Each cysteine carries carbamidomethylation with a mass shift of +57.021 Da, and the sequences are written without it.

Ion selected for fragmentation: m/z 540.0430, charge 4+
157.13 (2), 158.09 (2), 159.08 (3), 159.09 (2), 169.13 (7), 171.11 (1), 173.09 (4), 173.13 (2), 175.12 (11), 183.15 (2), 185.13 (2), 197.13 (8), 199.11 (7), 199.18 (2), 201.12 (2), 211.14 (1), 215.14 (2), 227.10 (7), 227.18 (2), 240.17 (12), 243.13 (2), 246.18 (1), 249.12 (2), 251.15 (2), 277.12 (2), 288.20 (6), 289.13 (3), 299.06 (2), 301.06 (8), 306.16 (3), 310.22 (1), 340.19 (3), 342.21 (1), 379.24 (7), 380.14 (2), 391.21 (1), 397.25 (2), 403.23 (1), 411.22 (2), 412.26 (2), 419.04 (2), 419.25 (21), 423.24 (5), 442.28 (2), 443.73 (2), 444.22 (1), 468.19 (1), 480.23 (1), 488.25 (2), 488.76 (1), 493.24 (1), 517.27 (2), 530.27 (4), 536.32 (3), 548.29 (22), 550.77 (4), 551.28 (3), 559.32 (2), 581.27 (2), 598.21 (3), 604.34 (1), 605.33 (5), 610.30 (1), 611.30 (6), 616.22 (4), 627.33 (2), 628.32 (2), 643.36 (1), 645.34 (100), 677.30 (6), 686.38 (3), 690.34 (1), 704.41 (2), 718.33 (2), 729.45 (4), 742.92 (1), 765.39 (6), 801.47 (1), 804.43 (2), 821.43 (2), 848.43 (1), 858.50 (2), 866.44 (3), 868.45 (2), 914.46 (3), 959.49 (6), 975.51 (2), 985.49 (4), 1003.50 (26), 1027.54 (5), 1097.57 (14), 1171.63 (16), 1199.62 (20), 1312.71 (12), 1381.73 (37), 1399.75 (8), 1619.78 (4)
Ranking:
1. TAIHLNDTHPVLSIPELMR	0.99
Modifications: none | Formula: C95H157N27O28S | Calculated monoisotopic mass: 2156.1412 Da | Bonds covered: 15 of 18 | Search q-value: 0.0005 | Precursor neutral mass: 2156.143 Da | Residues whose order the peaks leave open: T1-A2, I3-H4, N6-D7
Explained peaks:
645.34  y5
1381.73  b13-18
1003.50  b9
548.29  y4
419.25  y3
1199.62  b11
1171.63  a11
1312.71  b12
175.12  y1
197.13  int PV
1399.75  b13
227.10  int PE
199.11  int PE-28
169.13  int PV-28
765.39  b7
423.24  b4
173.09  b2
985.49  b9-18
530.27  y4-18
550.77  b10^2
866.44  b8
289.13  y2-17
536.32  b5
306.16  y2
340.19  int IPE
397.25  int PVLS
201.12  int LS
157.13  int AI-28
215.14  int EL-28
628.32  y5-17
158.09  y1-17
627.33  y5-18
173.13  int LS-28
251.15  int IH
243.13  int EL
185.13  int AI
183.15  int IP-28
975.51  a9
848.43  b8-18
310.22  int PVL
211.14  int IP

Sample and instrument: The origin of the sample is Enterobacter cloacae. Sample details: strain: ATCC 23355; material: cell lysate; extract: streptavidin enrichment of click-labelled proteins. The proteins were cleaved with trypsin. These spectra were measured on Q Exactive Plus. Multiply charged fragments may be listed at their singly charged m/z, since the data were charge-deconvoluted.